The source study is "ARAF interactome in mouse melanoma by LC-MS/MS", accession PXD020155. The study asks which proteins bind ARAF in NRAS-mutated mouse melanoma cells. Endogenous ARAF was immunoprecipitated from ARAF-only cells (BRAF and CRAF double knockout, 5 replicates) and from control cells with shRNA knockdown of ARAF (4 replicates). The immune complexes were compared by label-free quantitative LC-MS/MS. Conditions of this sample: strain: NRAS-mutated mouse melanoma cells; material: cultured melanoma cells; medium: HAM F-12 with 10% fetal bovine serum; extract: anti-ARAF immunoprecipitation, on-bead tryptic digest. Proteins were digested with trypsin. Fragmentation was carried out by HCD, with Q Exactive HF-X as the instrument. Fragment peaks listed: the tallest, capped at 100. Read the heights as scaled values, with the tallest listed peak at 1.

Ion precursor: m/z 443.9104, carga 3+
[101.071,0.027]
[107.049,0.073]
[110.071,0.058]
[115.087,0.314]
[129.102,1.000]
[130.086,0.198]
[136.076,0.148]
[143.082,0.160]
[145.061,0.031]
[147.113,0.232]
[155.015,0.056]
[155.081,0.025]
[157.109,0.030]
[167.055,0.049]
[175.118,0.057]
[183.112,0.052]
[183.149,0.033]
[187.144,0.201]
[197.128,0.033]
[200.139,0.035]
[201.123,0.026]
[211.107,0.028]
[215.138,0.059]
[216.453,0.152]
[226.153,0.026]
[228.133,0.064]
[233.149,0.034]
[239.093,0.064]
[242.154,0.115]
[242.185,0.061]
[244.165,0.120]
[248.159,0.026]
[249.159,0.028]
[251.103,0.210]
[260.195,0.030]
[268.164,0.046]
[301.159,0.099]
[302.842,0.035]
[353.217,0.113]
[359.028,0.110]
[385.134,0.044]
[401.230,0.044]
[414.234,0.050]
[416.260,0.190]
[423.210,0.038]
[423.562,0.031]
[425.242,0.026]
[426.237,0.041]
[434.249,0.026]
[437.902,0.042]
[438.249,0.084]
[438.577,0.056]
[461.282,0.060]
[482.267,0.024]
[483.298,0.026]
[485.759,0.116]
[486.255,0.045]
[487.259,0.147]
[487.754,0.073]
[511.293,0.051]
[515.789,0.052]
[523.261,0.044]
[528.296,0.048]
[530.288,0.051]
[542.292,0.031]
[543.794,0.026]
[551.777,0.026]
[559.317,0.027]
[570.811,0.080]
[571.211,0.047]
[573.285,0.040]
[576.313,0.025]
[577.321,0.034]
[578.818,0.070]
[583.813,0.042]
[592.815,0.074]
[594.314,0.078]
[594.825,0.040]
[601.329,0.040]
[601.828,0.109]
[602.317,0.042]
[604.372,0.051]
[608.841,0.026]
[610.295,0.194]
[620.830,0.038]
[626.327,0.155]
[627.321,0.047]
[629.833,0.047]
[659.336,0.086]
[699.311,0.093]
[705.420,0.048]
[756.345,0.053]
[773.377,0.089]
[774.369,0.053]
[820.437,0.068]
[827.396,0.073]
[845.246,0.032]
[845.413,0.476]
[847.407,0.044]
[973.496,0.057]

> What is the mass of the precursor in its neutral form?
By the relation M = (m/z − 1.00728) × 3, M is 1328.709 Da.

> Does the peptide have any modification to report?
No, none.

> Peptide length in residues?
It has 12 residues.

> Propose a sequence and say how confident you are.
AATIKPGDDWKK (99%)

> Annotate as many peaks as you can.
147.113 [y1 +K], 461.282 [y3 +WK], 576.313 [y4 +D], 845.413 [y7 +PGD], 423.210 [y7^2], 973.496 [y8 +K], 487.259 [y8^2], 543.794 [y9^2 +I], 594.314 [y10^2 +T], 629.833 [y11^2 +A], 143.082 [b2 +AA], 129.102 [y1-18], 130.086 [y1-17], 827.396 [y7-18], 620.830 [y11-18^2], 115.087 [a2], 437.902 [precursor-18^3], 385.134 [internal-PGDD], 571.211 [internal-PGDDW], 699.311 [internal-PGDDWK]

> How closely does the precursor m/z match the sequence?
The error is +0.4 ppm, given a calculated m/z of 443.9102.

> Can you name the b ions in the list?
b2.